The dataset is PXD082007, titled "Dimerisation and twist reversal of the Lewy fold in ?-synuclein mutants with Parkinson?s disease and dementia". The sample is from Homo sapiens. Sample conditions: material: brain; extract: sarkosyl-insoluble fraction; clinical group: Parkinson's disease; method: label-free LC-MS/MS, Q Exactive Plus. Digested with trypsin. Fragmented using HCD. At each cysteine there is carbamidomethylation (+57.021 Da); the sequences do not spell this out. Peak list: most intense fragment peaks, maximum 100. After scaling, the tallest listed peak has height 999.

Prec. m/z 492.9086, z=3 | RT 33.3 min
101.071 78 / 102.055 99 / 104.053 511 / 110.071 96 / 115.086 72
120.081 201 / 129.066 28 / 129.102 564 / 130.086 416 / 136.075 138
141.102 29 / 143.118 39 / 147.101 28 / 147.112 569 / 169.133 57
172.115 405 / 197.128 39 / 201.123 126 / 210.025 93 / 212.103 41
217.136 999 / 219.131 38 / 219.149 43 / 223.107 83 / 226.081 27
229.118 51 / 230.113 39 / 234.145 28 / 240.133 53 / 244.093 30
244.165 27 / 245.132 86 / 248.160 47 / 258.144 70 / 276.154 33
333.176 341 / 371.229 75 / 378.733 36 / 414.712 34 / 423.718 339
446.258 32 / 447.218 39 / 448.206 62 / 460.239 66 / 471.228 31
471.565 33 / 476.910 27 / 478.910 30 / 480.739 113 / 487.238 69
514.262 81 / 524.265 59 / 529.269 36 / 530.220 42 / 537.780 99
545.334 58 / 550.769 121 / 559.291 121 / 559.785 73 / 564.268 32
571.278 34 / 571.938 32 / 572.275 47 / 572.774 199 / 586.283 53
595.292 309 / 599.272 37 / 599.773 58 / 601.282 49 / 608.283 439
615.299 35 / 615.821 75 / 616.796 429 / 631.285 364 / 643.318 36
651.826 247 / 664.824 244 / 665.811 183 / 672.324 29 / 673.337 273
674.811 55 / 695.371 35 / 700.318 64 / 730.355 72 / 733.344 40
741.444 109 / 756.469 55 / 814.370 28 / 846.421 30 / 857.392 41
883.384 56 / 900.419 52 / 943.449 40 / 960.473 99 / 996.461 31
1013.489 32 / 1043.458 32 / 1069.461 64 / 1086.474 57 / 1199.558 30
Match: MIDRN[Deamidated]LREDGEK, highly likely
PTMs: deamidation on N5
Molecular formula: C59H101N19O23S
Error: +0.1 ppm
Explained intensity: 59%
Bond coverage: 8 of 11
Peaks accounted for:
102.055 E immonium
104.053 M immonium
129.102 y1-H2O
130.086 y1-NH3
147.112 y1
201.123 int. ID-CO
217.136 a2
229.118 int. ID
245.132 b2
258.144 y2-H2O
276.154 y2
333.176 y3
414.712 y7-H2O++
423.718 y7++
448.206 y4
487.238 parent-NH3+++
514.262 int. N[Deamidated]LRE
550.769 y9-NH3++
572.774 b9++
601.282 b10++
608.283 y10-NH3++
616.796 y10++
631.285 b5
664.824 y11-NH3++
665.811 b11++
673.337 y11++
733.344 y6
846.421 y7
943.449 y8-H2O